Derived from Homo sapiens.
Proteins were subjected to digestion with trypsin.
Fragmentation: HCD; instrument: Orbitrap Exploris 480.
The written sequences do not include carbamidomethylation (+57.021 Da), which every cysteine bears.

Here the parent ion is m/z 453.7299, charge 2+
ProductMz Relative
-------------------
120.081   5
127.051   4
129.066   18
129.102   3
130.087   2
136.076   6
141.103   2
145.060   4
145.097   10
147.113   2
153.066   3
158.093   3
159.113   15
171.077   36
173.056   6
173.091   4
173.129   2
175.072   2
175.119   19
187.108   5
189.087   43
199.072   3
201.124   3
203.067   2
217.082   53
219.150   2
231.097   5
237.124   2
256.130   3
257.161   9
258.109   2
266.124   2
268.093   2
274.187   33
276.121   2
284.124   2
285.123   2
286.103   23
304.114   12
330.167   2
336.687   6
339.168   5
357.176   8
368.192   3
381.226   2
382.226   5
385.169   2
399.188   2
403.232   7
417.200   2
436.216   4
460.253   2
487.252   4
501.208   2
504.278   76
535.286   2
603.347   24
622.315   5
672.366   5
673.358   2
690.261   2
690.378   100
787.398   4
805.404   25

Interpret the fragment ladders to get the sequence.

The precursor is at m/z 453.7299, its charge is 2+, and its neutral mass is 905.445 Da.

y series (read from the C-terminus; start 19.018, water plus a proton):
y1 175.119: +156.101 = R
y2 274.187: +99.068 = V
y3 403.232: +129.045 = E
y4 504.278: +101.046 = T
y5 603.347: +99.069 = V
y6 690.378: +87.031 = S
y7 805.404: +115.026 = D
Whole peptide (MH+) minus the last y ion: 101.05 = T

For the b series, read from the N-terminus and start from a proton (1.007):
b2 217.082: +216.075 = a gap (could be D + T, or E + S, in either order)
b3 304.114: +87.032 = S

The matched sequence, TDSVTEVR, has a theoretical mass of 905.445 Da.

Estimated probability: 0.99
Peak labels:
* 158.09 = y_1-17
* 159.11 = internal SV-28
* 173.13 = internal VT-28
* 175.07 = internal DS-28
* 175.12 = y_1
* 187.11 = internal SV
* 189.09 = a_2
* 199.07 = b_2-18
* 201.12 = internal VT
* 203.07 = internal DS
* 217.08 = b_2
* 231.10 = internal TE
* 257.16 = y_2-17
* 274.19 = y_2
* 276.12 = a_3
* 286.10 = b_3-18
* 304.11 = b_3
* 330.17 = internal VTE
* 336.69 = y_6-18^2
* 385.17 = b_4-18
* 403.23 = y_3
* 417.20 = internal SVTE
* 487.25 = y_4-17
* 504.28 = y_4
* 603.35 = y_5
* 672.37 = y_6-18
* 673.36 = y_6-17
* 690.38 = y_6
* 787.40 = y_7-18
* 805.40 = y_7